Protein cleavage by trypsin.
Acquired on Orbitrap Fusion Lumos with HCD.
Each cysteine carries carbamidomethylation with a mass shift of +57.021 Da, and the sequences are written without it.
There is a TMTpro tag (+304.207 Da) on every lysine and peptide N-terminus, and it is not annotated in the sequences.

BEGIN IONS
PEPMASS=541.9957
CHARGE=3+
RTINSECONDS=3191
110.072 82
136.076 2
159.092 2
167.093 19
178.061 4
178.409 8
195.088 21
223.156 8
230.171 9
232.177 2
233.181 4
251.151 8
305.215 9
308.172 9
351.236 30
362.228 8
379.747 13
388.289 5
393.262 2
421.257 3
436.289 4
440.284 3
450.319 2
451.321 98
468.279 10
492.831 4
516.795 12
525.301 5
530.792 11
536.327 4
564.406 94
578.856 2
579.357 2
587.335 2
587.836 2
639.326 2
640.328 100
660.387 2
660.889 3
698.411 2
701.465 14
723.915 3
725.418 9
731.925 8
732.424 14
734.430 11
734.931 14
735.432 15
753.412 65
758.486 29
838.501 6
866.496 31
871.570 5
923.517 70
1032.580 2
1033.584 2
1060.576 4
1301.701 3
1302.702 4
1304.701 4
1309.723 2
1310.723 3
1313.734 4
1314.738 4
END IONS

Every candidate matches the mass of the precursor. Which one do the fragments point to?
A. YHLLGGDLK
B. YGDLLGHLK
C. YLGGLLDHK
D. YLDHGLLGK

Best fit: B
Matched b and y ion counts: 7 for A, 19 for B, 4 for C and 4 for D.

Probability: 0.99
What each peak is: 451.321 (y1), 564.406 (y2), 701.465 (y3), 351.236 (y3 2+), 758.486 (y4), 379.747 (y4 2+), 871.570 (y5), 436.289 (y5 2+), 492.831 (y6 2+), 578.856 (y8 2+), 468.279 (b1), 525.301 (b2), 640.328 (b3), 753.412 (b4), 866.496 (b5), 923.517 (b6), 1060.576 (b7), 530.792 (b7 2+), 587.335 (b8 2+), 440.284 (a1), 725.418 (a4), 838.501 (a5), 1032.580 (a7), 167.093 (internal GH-CO), 195.088 (internal GH), 223.156 (internal HL-CO), 251.151 (internal HL), 308.172 (internal LGH), 421.257 (internal LLGH), 110.072 (imm. H), 136.076 (imm. Y), 305.215 (cleaved tag), 579.357 (y8 2+ isotope), 587.836 (b8 2+ isotope), 1033.584 (a7 isotope)